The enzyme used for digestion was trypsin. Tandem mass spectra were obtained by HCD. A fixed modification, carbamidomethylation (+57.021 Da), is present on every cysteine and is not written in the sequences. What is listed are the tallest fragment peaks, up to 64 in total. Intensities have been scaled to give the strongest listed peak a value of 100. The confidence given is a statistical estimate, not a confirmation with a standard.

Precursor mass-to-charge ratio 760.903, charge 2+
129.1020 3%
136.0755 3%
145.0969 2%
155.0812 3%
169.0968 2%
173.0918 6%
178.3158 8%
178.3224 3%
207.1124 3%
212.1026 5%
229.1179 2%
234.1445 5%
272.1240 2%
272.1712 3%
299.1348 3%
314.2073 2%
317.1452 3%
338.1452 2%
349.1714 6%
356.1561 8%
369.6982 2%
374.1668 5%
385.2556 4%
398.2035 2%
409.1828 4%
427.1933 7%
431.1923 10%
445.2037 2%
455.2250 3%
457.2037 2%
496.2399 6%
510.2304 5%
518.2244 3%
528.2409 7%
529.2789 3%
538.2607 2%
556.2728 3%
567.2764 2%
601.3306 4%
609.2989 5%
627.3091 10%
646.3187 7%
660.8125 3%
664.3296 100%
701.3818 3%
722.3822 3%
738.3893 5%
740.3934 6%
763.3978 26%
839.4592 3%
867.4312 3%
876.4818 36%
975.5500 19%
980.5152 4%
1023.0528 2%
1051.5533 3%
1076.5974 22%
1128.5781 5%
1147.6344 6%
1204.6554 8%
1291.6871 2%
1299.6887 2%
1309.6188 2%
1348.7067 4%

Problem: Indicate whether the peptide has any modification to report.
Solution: Modifications to report: none.

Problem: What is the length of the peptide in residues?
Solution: Residues: 16.

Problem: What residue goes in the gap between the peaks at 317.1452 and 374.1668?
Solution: Delta = 57.0216; match: glycine (G) (residue mass 57.0215).

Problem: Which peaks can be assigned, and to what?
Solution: 129.1020 is y1-H2O; 145.0969 is a2; 155.0812 is b2-H2O; 169.0968 is int(PA); 173.0918 is b2; 212.1026 is b3-H2O; 234.1445 is y2; 299.1348 is b4-H2O; 314.2073 is int(TVL); 317.1452 is b4; 349.1714 is y3; 356.1561 is b5-H2O; 374.1668 is b5; 427.1933 is b6-H2O; 431.1923 is int(PAFD); 445.2037 is b6; 496.2399 is y4; 518.2244 is int(PAFDS); 528.2409 is b7-H2O; 567.2764 is y5; 627.3091 is b8-H2O; 646.3187 is y6-H2O; 664.3296 is y6; 740.3934 is b9-H2O; 763.3978 is y7; 839.4592 is b10-H2O; 876.4818 is y8; 975.5500 is y9; 1076.5974 is y10; 1147.6344 is y11; 1204.6554 is y12; 1291.6871 is y13; 1348.7067 is y14

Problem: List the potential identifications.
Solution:
1. ATGSGATVLVPAFDSK	confident, 99%

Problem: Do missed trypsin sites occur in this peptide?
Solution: Zero.

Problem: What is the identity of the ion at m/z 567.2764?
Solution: What appears at m/z 567.2764 is y5, namely the last 5 residues (AFDSK), charge 1+.